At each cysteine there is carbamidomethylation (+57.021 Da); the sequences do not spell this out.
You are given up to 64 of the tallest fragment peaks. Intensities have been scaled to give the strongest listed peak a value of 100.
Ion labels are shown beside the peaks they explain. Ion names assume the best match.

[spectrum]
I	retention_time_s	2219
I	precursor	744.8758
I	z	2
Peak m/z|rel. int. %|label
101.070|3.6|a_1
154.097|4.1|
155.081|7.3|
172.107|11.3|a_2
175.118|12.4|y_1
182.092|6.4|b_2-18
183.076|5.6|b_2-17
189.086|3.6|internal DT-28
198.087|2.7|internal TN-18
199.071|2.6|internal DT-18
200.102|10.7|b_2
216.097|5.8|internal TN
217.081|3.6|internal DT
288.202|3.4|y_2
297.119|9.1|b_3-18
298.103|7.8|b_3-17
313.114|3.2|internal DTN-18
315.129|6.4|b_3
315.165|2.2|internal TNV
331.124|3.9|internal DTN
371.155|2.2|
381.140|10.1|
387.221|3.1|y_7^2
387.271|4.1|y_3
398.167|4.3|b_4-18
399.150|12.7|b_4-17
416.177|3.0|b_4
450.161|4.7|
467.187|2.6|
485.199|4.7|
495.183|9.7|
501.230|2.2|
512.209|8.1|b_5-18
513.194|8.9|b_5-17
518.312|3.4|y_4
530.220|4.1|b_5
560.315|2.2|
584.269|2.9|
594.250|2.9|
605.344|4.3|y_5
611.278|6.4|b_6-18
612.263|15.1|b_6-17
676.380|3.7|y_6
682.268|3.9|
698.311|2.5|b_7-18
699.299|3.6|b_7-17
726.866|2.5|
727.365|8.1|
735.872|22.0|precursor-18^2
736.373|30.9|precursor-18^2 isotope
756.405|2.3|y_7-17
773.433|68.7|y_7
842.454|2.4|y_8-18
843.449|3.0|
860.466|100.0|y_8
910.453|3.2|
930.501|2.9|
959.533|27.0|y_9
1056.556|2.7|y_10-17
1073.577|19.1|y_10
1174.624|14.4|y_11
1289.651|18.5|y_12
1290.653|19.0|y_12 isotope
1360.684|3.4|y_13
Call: QADTNVSPASMVIR
How sure: confident
Modified residues: none
Molecular formula: C61H105N19O22S
Calculated monoisotopic mass: 1487.7402 Da
Error: -2.1 ppm
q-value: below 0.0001
Order not fixed by the main ion series: none

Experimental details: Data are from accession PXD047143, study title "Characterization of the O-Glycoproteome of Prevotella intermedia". Source species: Prevotella intermedia ATCC 25611 = DSM 20706. The sample: strain: ATCC 25611. Proteolysis: trypsin. Acquisition instrument: Orbitrap Fusion Lumos.